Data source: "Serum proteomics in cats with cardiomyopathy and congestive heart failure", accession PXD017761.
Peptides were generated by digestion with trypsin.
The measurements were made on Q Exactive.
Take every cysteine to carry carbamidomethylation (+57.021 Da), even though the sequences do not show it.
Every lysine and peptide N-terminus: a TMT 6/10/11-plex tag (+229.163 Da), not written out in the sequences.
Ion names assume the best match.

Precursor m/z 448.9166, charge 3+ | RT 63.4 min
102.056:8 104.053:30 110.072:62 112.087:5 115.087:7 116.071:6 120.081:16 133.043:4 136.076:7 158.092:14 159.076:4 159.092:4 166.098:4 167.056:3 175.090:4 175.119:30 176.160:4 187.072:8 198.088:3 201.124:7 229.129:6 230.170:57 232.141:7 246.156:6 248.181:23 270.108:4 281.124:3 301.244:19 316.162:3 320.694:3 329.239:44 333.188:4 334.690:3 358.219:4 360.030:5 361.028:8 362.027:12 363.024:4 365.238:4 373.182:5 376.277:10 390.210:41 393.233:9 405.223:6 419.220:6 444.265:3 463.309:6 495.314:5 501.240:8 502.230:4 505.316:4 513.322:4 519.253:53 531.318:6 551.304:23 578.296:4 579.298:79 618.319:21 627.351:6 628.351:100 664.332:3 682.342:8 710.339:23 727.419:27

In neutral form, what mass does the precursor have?
1343.728 Da, i.e. (m/z − 1.00728) × 3.

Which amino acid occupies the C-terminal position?
Arginine (R).

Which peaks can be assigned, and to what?
| m/z | ion |
|---|---|
| 175.119 | y1+ |
| 246.156 | y2+ |
| 333.188 | y3+ |
| 390.210 | y4+ |
| 519.253 | y5+ |
| 618.319 | y6+ |
| 329.239 | b1+ |
| 513.322 | b3+ |
| 628.351 | b4+ |
| 727.419 | b5+ |
| 158.092 | y1-NH3+ |
| 229.129 | y2-NH3+ |
| 316.162 | y3-NH3+ |
| 373.182 | y4-NH3+ |
| 501.240 | y5-H2O+ |
| 502.230 | y5-NH3+ |
| 495.314 | b3-H2O+ |
| 301.244 | a1+ |
| 159.076 | int. SA |
| 187.072 | int. EG |
| 102.056 | imm E |
| 112.087 | imm R-NH3 |
| 230.170 | tag ion |

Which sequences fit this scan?
VPSDVVEGSAR (0.99)

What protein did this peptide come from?
Pregnancy zone protein-like (PZP, A0ABI7YCX2), residues 942 to 952.

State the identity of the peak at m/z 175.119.
The peak at m/z 175.119 is the ion y1+, which here means the last residue (R), charge 1+.

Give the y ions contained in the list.
y1, y2, y3, y4, y5 and y6.

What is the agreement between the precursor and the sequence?
Compared with the calculated m/z (448.9155), the error amounts to +2.4 ppm.